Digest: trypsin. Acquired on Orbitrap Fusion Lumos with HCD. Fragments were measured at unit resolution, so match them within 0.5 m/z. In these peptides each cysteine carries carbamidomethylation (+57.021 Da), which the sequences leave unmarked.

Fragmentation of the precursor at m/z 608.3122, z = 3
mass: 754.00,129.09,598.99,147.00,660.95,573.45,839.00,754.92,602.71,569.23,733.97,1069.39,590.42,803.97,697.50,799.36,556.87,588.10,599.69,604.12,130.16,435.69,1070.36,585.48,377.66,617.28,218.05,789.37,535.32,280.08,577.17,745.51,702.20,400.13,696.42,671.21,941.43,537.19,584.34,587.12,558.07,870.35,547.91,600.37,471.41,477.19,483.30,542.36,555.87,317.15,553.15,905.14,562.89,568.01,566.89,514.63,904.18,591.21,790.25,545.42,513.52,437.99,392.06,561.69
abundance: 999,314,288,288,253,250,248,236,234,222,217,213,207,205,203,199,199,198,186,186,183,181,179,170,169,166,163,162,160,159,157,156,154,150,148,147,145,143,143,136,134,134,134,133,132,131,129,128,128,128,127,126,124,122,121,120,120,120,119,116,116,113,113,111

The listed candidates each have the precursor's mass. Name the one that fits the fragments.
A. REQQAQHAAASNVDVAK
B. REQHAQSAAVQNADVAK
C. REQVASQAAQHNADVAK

It is C, REQVASQAAQHNADVAK.

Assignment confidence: 99%
Matched peaks: 129.09: a1 or y1-H2O, 147.00: y1, 218.05: y2, 317.15: y3, 400.13: b7++, 435.69: b8++, 471.41: b9++, 477.19: y9++, 535.32: b10++, 584.34: b5, 617.28: y6, 660.95: b12++, 671.21: b6, 696.42: b13++ or y14-H2O++, 754.00: b14++, 799.36: b7, 839.00: b16++, 870.35: b8, 941.43: b9, 1069.39: b10, 1070.36: b10 iso1